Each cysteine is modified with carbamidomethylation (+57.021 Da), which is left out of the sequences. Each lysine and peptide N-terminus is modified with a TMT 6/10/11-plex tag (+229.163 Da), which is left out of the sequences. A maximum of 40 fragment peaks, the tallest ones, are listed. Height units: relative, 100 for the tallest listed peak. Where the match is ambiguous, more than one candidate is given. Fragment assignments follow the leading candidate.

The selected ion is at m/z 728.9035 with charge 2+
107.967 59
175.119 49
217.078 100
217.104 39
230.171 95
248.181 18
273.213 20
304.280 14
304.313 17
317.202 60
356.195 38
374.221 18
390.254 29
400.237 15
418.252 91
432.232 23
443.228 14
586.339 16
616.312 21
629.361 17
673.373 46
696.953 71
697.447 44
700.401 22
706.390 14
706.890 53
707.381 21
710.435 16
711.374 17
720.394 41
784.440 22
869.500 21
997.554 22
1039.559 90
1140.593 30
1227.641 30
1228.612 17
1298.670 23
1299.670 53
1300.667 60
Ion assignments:
175.119 → y1 +R
784.440 → y7
1039.559 → y10 +PAS
1140.593 → y11 +T
317.202 → b1 +S
418.252 → b2 +T
586.339 → b4 +PA
673.373 → b5 +S
869.500 → b7 +PV
997.554 → b8 +Q
356.195 → y3-NH3
443.228 → y4-NH3
400.237 → b2-H2O
390.254 → a2
720.394 → p-NH3²⁺
230.171 → cleaved tag
Plausible peptides: {"STPASPVQSPTR": "99%"}
Calculated mass: 1455.7884 Da; Share of listed intensity explained: 46%; Bonds covered: 7 of 11; From protein: Beta-adducin (Add2, Q05764); Location: 598-609; Species: Rattus norvegicus; Precursor neutral mass: 1455.792 Da; Order not fixed by the main ion series: P3-A4, P6-V7, S9-T11

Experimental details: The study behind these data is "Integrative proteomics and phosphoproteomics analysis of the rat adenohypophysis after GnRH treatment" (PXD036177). Organism(s): Rattus norvegicus. Sample conditions: material: adenohypophysis; multiplexed conditions: negative control and GnRH (gonadorelin) treated. Digestion: trypsin. The spectra come from Q Exactive HF, and fragmentation was by HCD.